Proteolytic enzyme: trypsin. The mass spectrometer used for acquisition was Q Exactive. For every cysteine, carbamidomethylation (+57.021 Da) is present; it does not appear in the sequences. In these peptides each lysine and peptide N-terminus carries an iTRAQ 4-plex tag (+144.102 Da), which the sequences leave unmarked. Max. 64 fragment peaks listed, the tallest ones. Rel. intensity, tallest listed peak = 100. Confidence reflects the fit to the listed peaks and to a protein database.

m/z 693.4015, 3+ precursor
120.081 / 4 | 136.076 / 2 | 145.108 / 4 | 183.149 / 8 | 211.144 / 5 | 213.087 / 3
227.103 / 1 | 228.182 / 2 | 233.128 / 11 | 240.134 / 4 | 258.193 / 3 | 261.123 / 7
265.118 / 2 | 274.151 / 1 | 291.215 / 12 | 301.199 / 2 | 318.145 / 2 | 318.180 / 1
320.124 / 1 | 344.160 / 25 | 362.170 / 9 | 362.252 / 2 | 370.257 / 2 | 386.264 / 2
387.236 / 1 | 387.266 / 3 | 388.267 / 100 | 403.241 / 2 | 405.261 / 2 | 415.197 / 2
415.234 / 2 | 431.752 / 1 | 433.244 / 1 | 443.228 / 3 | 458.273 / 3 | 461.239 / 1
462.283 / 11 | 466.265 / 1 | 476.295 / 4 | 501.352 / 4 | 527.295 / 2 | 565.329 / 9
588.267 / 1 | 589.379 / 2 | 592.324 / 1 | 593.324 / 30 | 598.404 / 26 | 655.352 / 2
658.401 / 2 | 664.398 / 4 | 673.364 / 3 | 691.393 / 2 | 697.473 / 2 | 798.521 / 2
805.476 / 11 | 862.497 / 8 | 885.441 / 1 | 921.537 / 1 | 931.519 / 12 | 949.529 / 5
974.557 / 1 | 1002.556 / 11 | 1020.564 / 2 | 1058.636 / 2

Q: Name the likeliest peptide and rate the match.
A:
1. LFGMVLGSAPYTVPLPK (0.99)

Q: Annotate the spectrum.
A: 120.081 imm(F) | 136.076 imm(Y) | 145.108 cleaved tag | 183.149 internal-PL-CO | 211.144 internal-PL | 233.128 internal-PY-CO | 258.193 b1+ | 261.123 internal-PY | 265.118 internal-YT | 291.215 y1+ | 344.160 internal-PYT-H2O | 362.170 internal-PYT | 370.257 y2-H2O+ | 388.267 y2+ | 405.261 b2+ | 461.239 internal-PYTV | 462.283 b3+ | 501.352 y3+ | 565.329 a4+ | 593.324 b4+ | 598.404 y4+ | 697.473 y5+ | 798.521 y6+ | 805.476 b6+ | 862.497 b7+ | 921.537 a8+ | 931.519 b8-H2O+ | 949.529 b8+ | 1002.556 b9-H2O+ | 1020.564 b9+ | 1058.636 y8+

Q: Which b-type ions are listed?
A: b1, b2, b3, b4, b6, b7, b8 and b9.